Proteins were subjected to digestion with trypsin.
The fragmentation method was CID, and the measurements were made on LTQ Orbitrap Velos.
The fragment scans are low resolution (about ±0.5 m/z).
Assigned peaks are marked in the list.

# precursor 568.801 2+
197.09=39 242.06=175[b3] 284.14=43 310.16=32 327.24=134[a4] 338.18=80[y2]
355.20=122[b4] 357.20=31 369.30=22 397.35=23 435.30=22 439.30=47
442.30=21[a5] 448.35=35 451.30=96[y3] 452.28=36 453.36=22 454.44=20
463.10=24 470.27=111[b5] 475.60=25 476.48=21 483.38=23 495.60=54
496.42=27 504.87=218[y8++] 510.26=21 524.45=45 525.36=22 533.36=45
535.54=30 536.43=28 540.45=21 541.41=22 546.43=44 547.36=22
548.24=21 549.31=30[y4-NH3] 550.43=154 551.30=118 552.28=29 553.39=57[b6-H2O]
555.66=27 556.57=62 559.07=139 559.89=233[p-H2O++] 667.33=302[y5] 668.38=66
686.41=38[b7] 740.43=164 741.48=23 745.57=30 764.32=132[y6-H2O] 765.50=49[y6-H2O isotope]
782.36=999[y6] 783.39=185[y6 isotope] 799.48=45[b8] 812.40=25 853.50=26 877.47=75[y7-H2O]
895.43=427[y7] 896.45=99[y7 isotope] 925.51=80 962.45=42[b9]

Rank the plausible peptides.
AGLLDTDLYR (99%)

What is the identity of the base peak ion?
The peak at m/z 782.36 is y6: the last 6 residues (DTDLYR), charge 1+.

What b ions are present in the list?
b3, b4, b5, b7, b8 and b9.

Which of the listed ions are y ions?
y2, y3, y5, y6, y7 and y8.